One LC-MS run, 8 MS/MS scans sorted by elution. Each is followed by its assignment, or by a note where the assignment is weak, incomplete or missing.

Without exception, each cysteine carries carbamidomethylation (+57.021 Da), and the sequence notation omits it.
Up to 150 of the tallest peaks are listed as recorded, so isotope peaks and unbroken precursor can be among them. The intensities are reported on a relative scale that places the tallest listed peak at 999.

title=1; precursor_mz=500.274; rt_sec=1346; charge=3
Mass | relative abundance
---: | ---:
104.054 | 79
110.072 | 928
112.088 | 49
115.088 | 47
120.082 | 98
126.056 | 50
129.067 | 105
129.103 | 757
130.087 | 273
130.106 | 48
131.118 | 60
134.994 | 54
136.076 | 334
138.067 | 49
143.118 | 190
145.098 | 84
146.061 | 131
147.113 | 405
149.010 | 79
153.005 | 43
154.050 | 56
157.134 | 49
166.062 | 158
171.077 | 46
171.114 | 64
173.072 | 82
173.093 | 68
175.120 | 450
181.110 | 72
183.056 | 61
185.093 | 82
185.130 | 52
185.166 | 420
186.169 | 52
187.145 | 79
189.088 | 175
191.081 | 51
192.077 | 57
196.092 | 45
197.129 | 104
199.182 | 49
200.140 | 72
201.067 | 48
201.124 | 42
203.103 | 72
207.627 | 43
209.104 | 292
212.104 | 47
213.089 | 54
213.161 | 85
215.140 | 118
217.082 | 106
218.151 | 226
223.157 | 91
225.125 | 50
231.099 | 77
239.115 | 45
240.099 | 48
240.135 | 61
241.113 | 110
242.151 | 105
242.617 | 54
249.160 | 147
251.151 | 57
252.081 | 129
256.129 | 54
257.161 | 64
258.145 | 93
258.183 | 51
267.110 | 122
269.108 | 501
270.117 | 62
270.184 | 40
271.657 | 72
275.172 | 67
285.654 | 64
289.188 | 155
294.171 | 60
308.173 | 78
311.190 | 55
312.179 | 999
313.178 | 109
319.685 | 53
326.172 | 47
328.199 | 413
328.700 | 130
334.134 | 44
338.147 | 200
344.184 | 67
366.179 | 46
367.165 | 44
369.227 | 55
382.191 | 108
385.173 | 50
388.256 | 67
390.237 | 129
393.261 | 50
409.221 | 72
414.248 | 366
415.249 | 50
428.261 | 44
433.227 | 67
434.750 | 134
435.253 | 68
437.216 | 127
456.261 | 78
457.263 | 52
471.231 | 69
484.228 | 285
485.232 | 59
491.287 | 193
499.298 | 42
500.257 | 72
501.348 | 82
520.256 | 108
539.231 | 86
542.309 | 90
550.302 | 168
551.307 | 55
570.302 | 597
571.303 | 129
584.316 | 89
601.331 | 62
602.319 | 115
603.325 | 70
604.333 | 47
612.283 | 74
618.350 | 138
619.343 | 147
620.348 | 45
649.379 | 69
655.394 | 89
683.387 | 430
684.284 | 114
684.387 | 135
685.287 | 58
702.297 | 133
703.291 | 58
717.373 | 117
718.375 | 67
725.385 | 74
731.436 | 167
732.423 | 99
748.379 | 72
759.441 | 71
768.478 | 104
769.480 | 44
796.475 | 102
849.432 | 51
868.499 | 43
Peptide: LVAHEVTEQTTAAK selected as M+1
ID confidence: 0.99
Next best: nothing close
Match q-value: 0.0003
Fragment assignments:
  147.11 y1
  218.15 y2
  289.19 y3
  145.10 y3^2+
  390.24 y4
  491.29 y5
  619.34 y6
  849.43 y8
  213.16 b2
  550.30 b5
  129.10 y1-H2O
  130.09 y1-NH3
  200.14 y2-H2O
  201.12 y2-NH3
  601.33 y6-H2O
  602.32 y6-NH3
  185.17 a2
  308.17 int(VAH)
  338.15 int(AHE)
  366.18 int(HEV)
  437.22 int(VAHE)
  110.07 Imm-H
  130.11 y1-H2O isotope
  186.17 a2 isotope
  551.31 b5 isotope
  603.33 y6-NH3 isotope
  604.33 y6-NH3 2nd isotope
  620.35 y6 isotope

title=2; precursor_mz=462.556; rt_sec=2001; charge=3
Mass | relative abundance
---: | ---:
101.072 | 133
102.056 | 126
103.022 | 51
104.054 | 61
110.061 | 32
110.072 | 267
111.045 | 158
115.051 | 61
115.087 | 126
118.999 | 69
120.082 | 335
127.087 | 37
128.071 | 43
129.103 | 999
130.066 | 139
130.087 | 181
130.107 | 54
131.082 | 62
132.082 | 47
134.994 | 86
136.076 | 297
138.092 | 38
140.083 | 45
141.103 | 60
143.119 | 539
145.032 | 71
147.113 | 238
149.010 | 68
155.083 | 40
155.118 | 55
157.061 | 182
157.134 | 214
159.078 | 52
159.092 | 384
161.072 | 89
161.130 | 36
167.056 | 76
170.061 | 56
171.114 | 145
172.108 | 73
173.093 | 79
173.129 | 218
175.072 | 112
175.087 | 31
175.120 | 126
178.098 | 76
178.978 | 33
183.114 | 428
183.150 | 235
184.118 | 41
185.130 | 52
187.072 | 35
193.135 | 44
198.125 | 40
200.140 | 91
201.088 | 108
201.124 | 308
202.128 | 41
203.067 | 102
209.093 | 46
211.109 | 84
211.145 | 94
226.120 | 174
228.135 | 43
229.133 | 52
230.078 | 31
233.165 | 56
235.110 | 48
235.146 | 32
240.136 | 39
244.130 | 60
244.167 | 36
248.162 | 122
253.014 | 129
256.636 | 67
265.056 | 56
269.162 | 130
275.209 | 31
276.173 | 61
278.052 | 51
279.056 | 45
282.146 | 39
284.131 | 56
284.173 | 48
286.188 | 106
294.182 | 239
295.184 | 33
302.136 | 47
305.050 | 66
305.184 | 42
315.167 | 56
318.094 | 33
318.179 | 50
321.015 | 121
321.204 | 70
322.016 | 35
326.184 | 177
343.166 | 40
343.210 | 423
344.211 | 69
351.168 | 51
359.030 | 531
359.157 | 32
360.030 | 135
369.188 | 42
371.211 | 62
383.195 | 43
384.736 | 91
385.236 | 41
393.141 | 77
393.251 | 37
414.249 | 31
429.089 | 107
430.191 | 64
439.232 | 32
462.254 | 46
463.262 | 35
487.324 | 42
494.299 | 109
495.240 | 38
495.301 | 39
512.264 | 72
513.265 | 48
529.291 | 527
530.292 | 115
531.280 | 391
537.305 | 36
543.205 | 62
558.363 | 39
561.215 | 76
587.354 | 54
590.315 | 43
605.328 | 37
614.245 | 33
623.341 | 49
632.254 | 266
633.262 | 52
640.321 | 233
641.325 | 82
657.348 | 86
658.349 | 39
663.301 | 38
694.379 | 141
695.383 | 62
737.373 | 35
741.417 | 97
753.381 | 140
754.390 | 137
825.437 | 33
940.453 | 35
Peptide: SDDKDAPQWGPR[+14.0157]
ID confidence: 0.60
Next best: nothing close
Fragment assignments:
  286.19 y2
  343.21 y3
  172.11 y3^2+
  529.29 y4
  657.35 y5
  825.44 y7
  203.07 b2
  318.09 b3
  561.22 b5
  632.25 b6
  269.16 y2-NH3
  326.18 y3-NH3
  512.26 y4-NH3
  256.64 y4-NH3^2+
  640.32 y5-NH3
  737.37 y6-NH3
  369.19 y6-NH3^2+
  543.21 b5-H2O
  614.25 b6-H2O
  175.07 a2
  315.17 int(KDA)
  359.16 int(DDK)
  430.19 int(DKDA)
  101.07 Imm-Q
  159.09 Imm-W
  344.21 y3 isotope
  513.27 y4-NH3 isotope
  530.29 y4 isotope
  633.26 b6 isotope
  641.33 y5-NH3 isotope
  658.35 y5 isotope

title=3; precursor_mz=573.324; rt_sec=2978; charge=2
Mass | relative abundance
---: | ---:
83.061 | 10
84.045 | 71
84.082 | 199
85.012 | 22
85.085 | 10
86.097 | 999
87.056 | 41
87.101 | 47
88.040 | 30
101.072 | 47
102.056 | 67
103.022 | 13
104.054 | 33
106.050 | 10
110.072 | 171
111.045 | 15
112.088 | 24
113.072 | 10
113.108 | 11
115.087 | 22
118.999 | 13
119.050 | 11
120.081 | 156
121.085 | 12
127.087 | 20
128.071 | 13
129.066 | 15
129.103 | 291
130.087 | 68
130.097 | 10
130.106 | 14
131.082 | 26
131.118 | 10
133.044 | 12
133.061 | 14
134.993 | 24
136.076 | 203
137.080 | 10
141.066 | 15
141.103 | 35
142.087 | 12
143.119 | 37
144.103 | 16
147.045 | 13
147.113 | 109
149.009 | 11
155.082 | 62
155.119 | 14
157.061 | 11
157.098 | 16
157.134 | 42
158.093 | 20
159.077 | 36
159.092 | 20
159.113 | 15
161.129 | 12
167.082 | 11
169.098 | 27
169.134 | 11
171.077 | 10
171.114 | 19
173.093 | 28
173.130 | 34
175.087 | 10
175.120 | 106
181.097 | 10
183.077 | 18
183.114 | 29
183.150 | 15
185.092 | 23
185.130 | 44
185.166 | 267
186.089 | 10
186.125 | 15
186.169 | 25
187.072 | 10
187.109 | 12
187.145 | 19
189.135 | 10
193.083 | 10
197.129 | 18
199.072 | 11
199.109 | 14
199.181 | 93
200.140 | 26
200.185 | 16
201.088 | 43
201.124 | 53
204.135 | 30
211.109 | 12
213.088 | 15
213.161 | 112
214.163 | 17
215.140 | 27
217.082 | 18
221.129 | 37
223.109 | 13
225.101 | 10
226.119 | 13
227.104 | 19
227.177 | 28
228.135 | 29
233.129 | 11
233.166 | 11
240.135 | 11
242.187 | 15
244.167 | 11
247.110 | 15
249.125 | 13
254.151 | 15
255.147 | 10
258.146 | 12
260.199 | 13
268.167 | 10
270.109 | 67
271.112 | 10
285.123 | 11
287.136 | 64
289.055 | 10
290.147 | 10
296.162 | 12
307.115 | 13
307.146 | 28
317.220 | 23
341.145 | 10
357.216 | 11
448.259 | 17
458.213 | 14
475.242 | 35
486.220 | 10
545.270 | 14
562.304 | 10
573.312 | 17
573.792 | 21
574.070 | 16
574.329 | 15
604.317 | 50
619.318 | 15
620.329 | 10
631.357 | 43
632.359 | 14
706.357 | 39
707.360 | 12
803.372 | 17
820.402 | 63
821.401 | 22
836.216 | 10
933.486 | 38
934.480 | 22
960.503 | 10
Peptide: LVINSGNMGIK
ID confidence: 0.98
Next best: nothing close
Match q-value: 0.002
Fragment assignments:
  147.11 y1
  260.20 y2
  317.22 y3
  448.26 y4
  562.30 y5
  706.36 y7
  820.40 y8
  933.49 y9
  213.16 b2
  129.10 y1-H2O
  130.09 y1-NH3
  242.19 y2-H2O
  803.37 y8-NH3
  185.17 a2
  84.08 Imm-K-NH3
  86.10 Imm-L/I
  87.06 Imm-N
  104.05 Imm-M
  85.09 Imm-K-NH3 isotope
  87.10 Imm-L/I isotope
  130.11 y1-H2O isotope
  186.17 a2 isotope
  214.16 b2 isotope
  707.36 y7 isotope
  821.40 y8 isotope

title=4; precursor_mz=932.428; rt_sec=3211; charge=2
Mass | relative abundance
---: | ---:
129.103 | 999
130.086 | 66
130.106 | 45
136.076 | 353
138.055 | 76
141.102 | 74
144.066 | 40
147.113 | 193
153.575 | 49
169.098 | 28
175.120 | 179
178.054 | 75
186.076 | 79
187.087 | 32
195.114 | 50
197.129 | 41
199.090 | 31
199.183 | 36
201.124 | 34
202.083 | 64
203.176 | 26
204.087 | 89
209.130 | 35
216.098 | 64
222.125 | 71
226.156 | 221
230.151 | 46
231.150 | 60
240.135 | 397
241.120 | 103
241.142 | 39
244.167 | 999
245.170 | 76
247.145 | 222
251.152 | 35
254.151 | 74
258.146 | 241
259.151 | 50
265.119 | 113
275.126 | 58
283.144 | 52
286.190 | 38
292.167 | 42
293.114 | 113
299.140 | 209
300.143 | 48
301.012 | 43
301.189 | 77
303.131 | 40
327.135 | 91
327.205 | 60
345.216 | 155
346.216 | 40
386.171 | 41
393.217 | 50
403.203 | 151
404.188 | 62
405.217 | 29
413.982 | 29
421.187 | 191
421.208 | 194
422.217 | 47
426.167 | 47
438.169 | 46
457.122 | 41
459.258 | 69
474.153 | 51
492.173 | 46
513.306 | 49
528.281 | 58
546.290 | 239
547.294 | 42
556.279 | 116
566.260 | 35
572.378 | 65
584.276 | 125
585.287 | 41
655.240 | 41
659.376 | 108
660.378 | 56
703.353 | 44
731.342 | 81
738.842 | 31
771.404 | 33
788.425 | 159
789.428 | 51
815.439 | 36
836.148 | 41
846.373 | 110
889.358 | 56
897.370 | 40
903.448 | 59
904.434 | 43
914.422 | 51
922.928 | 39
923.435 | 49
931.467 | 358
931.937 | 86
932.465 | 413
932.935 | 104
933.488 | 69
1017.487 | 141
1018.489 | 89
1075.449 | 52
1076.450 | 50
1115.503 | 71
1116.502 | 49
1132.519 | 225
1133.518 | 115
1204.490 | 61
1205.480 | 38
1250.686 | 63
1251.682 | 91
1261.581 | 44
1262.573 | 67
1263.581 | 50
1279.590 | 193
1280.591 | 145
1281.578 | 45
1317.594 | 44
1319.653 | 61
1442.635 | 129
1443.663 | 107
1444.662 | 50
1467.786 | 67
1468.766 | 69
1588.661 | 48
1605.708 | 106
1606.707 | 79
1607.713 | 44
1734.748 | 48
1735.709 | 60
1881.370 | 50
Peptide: KEYYFDNDELSNTPK selected as M+1
ID confidence: 0.99
Next best: nothing close
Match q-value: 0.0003
Fragment assignments:
  147.11 y1
  244.17 y2
  345.22 y3
  459.26 y4
  546.29 y5
  659.38 y6
  788.43 y7
  903.45 y8
  1017.49 y9
  1132.52 y10
  1279.59 y11
  1442.64 y12
  1605.71 y13
  1734.75 y14
  258.15 b2
  421.21 b3
  584.28 b4
  731.34 b5
  846.37 b6
  1075.45 b8
  1204.49 b9
  1317.59 b10
  129.10 y1-H2O
  130.09 y1-NH3
  226.16 y2-H2O
  327.21 y3-H2O
  528.28 y5-H2O
  771.40 y7-NH3
  1115.50 y10-NH3
  1261.58 y11-H2O
  1262.57 y11-NH3
  1588.66 y13-NH3
  240.14 b2-H2O
  241.12 b2-NH3
  403.20 b3-H2O
  404.19 b3-NH3
  566.26 b4-H2O
  230.15 a2
  393.22 a3
  556.28 a4
  703.35 a5
  922.93 prec-H2O^2+
  201.12 int(LS)
  202.08 int(SN)
  216.10 int(NT)
  265.12 int(EY-CO)
  293.11 int(EY)
  299.14 int(YY-CO)
  303.13 int(SNT)
  327.14 int(YY)
  426.17 int(YFD)
  492.17 int(FDND)
  136.08 Imm-Y
  130.11 y1-H2O isotope
  245.17 y2 isotope
  259.15 b2 isotope
  300.14 int(YY-CO) isotope
  346.22 y3 isotope
  547.29 y5 isotope
  660.38 y6 isotope
  789.43 y7 isotope
  923.44 prec-H2O^2+ isotope
  1018.49 y9 isotope
  1076.45 b8 isotope
  1116.50 y10-NH3 isotope
  1133.52 y10 isotope
  1263.58 y11-NH3 isotope
  1280.59 y11 isotope
  1606.71 y13 isotope
  1607.71 y13 2nd isotope

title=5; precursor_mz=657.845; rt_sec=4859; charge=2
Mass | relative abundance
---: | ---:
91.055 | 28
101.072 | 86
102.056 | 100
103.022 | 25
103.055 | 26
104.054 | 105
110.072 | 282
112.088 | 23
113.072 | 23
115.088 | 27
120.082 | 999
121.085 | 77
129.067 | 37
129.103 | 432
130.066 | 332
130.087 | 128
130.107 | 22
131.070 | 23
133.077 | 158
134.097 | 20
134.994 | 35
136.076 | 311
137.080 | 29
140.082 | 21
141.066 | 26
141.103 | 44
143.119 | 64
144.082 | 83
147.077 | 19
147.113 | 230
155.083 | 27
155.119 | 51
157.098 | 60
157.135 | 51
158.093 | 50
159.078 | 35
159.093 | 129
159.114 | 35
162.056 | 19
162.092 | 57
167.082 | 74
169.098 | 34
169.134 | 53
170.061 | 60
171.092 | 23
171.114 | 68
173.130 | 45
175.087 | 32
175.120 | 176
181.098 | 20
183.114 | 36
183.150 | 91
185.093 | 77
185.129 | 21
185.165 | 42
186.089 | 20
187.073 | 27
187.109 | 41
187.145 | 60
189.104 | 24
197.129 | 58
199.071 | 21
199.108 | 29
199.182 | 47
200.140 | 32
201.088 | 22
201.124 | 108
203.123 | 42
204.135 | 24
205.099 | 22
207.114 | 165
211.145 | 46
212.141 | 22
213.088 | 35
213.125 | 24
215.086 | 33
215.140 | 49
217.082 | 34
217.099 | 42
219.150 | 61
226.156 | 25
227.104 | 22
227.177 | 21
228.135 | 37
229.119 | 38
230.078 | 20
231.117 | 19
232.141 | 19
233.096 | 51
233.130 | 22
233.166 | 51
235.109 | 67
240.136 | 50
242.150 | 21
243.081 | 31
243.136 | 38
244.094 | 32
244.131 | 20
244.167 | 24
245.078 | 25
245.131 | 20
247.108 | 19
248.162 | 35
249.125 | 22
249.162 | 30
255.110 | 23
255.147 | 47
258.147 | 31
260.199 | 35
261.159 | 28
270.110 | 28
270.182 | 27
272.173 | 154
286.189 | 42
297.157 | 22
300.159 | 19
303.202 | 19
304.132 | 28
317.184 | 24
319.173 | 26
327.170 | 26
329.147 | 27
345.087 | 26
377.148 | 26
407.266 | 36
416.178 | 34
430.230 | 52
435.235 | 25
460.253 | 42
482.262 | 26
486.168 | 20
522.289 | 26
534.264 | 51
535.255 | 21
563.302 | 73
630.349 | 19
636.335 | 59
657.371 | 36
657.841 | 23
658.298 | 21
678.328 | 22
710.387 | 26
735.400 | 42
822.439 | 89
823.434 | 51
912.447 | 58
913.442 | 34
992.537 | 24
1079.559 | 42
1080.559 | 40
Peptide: FSSGLSVNDFIK selected as M+1
ID confidence: 0.95
Next best: nothing close
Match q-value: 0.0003
Fragment assignments:
  147.11 y1
  260.20 y2
  407.27 y3
  522.29 y4
  636.34 y5
  735.40 y6
  822.44 y7
  992.54 y9
  235.11 b2
  129.10 y1-H2O
  130.09 y1-NH3
  217.10 b2-H2O
  304.13 b3-H2O
  207.11 a2
  240.14 int(SGL-H2O)
  258.15 int(SGL)
  329.15 int(VND)
  377.15 int(NDF)
  416.18 int(SVND)
  120.08 Imm-F
  121.09 Imm-F isotope
  130.11 y1-H2O isotope

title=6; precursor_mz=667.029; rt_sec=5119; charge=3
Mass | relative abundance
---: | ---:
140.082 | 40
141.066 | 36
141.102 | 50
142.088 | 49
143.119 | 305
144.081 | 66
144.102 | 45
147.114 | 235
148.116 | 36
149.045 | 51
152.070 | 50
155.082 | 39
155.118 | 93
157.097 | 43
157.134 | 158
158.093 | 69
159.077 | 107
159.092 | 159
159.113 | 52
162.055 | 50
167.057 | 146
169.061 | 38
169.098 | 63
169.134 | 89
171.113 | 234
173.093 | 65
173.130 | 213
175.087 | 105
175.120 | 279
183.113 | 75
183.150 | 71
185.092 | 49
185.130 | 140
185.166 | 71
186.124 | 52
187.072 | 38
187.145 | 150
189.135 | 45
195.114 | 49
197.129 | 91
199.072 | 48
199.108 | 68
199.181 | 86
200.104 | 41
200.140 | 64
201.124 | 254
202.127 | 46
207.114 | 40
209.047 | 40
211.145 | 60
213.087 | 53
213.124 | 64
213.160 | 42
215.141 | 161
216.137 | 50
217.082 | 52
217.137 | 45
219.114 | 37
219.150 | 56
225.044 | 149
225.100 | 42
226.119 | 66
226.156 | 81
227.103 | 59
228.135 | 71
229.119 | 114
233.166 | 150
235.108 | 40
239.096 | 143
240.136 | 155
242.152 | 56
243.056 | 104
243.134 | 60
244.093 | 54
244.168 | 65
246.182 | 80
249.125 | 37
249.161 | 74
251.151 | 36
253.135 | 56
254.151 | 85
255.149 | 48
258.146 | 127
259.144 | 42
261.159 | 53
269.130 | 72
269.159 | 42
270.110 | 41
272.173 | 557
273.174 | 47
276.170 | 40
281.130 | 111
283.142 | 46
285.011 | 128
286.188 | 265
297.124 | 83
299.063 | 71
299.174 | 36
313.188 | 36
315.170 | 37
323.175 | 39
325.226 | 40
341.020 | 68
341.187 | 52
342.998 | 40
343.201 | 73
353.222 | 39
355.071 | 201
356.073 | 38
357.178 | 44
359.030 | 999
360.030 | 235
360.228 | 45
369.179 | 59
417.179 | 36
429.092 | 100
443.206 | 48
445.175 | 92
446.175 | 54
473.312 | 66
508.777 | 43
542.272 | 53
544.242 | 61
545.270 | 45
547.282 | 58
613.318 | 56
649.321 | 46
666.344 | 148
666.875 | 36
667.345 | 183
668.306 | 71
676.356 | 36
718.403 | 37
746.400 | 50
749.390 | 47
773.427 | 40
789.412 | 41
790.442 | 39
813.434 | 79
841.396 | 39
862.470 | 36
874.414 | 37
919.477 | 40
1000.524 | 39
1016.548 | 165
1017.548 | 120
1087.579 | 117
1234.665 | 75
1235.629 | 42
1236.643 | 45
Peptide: VASIVASHFAPEW[+31.9898]VLNVK
ID confidence: 0.85
Next best: nothing close
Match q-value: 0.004
Fragment assignments:
  147.11 y1
  246.18 y2
  360.23 y3
  473.31 y4
  790.44 y6
  1016.55 y8
  508.78 y8^2+
  1087.58 y9
  1234.67 y10
  171.11 b2
  258.15 b3
  343.20 y3-NH3
  773.43 y6-NH3
  862.47 y15-H2O^2+
  240.14 b3-H2O
  353.22 b4-H2O
  143.12 a2
  159.09 Imm-W
  148.12 y1 isotope
  1017.55 y8 isotope

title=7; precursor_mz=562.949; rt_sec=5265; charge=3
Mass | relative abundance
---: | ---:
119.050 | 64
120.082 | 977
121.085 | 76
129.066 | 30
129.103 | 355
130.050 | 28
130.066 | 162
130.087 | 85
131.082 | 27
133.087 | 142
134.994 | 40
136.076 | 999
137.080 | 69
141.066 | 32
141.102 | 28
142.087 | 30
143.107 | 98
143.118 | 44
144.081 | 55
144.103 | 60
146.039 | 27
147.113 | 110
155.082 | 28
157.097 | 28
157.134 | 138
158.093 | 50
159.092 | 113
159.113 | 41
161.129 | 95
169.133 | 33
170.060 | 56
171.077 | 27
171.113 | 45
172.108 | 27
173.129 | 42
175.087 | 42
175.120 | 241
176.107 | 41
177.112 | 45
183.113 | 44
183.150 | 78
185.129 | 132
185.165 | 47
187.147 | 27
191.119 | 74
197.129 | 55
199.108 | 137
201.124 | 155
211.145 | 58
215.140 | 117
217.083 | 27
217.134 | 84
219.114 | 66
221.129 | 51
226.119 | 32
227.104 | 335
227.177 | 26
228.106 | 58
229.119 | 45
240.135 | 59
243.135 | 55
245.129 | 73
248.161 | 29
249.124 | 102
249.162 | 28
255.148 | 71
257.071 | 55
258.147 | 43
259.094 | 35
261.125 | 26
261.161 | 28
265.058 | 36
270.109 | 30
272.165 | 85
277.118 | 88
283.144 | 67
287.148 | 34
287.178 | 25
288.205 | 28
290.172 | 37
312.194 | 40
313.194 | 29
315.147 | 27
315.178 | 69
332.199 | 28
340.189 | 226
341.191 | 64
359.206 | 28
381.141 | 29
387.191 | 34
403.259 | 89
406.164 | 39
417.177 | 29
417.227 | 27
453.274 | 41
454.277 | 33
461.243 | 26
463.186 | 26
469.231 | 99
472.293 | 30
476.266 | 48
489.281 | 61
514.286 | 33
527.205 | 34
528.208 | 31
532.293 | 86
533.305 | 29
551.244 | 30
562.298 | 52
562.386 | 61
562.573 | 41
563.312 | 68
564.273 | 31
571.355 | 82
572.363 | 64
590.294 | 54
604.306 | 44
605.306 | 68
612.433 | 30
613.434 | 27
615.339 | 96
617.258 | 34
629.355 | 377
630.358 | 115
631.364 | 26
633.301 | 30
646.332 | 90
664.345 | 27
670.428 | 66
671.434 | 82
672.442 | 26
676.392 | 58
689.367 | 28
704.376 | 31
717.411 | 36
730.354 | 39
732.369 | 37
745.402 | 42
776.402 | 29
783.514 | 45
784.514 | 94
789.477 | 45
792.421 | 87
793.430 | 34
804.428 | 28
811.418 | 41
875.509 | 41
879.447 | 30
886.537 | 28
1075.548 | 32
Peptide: IAFEEGTFYPELE[+14.0157]K
ID confidence: 0.85
Next best: nothing close
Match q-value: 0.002
Fragment assignments:
  147.11 y1
  290.17 y2
  403.26 y3
  532.29 y4
  629.36 y5
  315.18 y5^2+
  792.42 y6
  185.13 b2
  332.20 b3
  461.24 b4
  590.29 b5
  129.10 y1-H2O
  130.09 y1-NH3
  272.17 y2-H2O
  514.29 y4-H2O
  730.35 b7-H2O
  157.13 a2
  340.19 int(PEL)
  406.16 int(FEE)
  463.19 int(FEEG)
  120.08 Imm-F
  136.08 Imm-Y
  121.09 Imm-F isotope
  137.08 Imm-Y isotope
  341.19 int(PEL) isotope
  630.36 y5 isotope
  631.36 y5 2nd isotope
  793.43 y6 isotope

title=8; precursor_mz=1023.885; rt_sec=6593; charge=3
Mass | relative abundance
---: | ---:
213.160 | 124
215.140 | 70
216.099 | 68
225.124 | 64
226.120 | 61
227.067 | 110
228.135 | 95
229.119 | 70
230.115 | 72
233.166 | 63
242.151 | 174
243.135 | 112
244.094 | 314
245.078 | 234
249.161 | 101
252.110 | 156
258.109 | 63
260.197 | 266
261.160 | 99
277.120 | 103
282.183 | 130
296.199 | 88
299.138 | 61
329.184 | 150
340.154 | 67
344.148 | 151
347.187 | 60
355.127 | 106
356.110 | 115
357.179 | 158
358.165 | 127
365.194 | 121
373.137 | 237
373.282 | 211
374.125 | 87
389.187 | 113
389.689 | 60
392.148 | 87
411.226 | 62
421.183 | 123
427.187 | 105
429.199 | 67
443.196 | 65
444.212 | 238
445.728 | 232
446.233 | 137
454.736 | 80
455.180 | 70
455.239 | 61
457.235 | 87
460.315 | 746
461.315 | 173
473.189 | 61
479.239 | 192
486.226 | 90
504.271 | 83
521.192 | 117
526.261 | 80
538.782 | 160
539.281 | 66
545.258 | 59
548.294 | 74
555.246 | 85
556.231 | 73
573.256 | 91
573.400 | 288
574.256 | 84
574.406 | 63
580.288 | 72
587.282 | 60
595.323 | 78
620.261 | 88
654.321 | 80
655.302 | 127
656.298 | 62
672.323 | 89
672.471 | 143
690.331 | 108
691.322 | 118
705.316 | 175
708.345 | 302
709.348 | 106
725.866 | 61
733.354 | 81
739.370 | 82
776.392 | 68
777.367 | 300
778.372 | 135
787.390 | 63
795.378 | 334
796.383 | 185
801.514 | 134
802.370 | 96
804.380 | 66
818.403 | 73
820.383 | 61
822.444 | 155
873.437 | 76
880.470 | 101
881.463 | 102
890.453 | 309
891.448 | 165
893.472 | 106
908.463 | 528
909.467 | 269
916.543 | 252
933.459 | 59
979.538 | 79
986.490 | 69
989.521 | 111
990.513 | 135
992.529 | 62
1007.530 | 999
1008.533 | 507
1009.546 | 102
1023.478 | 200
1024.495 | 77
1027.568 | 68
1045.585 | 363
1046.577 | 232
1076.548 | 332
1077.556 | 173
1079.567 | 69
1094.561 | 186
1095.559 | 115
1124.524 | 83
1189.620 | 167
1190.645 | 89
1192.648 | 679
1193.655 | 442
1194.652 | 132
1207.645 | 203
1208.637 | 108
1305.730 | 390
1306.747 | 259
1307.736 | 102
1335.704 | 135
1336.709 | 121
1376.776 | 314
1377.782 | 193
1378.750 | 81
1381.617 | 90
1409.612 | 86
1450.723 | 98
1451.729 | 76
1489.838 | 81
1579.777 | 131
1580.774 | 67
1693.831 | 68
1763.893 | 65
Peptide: HNLNTQSIVSLQDELALFEDEVLSLIK selected as M+1
ID confidence: 0.99
Next best: nothing close
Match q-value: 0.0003
Fragment assignments:
  260.20 y2
  373.28 y3
  460.32 y4
  573.40 y5
  672.47 y6
  801.51 y7
  916.54 y8
  1045.59 y9
  1192.65 y10
  1305.73 y11
  1376.78 y12
  1489.84 y13
  252.11 b2
  365.19 b3
  479.24 b4
  580.29 b5
  708.35 b6
  795.38 b7
  908.46 b8
  454.74 b8^2+
  1007.53 b9
  504.27 b9^2+
  1094.56 b10
  1207.65 b11
  1335.70 b12
  1450.72 b13
  725.87 b13^2+
  1579.78 b14
  1763.89 b16
  1027.57 y9-H2O
  979.54 y17-NH3^2+
  347.19 b3-H2O
  690.33 b6-H2O
  691.32 b6-NH3
  777.37 b7-H2O
  389.19 b7-H2O^2+
  890.45 b8-H2O
  445.73 b8-H2O^2+
  989.52 b9-H2O
  990.51 b9-NH3
  1076.55 b10-H2O
  538.78 b10-H2O^2+
  1189.62 b11-H2O
  595.32 b11-H2O^2+
  873.44 b16-H2O^2+
  880.47 a8
  213.16 int(IV)
  215.14 int(EL-CO)
  216.10 int(NT)
  225.12 int(EL-H2O)
  227.07 int(DE-H2O)
  228.14 int(NL)
  229.12 int(EV)
  230.12 int(TQ)
  233.17 int(LF-CO)
  242.15 int(LQ)
  243.14 int(EL)
  244.09 int(QD)
  245.08 int(DE)
  261.16 int(LF)
  277.12 int(FE)
  329.18 int(LNT)
  340.15 int(DEL-H2O)
  344.15 int(DEV)
  355.13 int(QDE-H2O)
  357.18 int(LQD)
  358.17 int(DEL)
  373.14 int(QDE)
  392.15 int(FED)
  429.20 int(DELA)
  444.21 int(SLQD)
  457.24 int(DEVL)
  473.19 int(EDEV)
  521.19 int(FEDE)
  389.69 b7-H2O^2+ isotope
  446.23 b8-H2O^2+ isotope
  455.24 b8^2+ isotope
  461.32 y4 isotope
  539.28 b10-H2O^2+ isotope
  574.41 y5 isotope
  709.35 b6 isotope
  778.37 b7-H2O isotope
  796.38 b7 isotope
  909.47 b8 isotope
  1008.53 b9 isotope
  1077.56 b10-H2O isotope
  1095.56 b10 isotope
  1193.66 y10 isotope
  1194.65 y10 2nd isotope
  1336.71 b12 isotope
  1377.78 y12 isotope
  1451.73 b13 isotope
  1580.77 b14 isotope

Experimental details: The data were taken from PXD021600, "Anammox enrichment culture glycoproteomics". Species in the dataset: Candidatus Kuenenia stuttgartensis and Candidatus Brocadia sapporoensis. Sample details: material: enrichment culture biomass. Proteins were cut into peptides with trypsin. The instrument in this experiment was Q Exactive; ions were fragmented by HCD.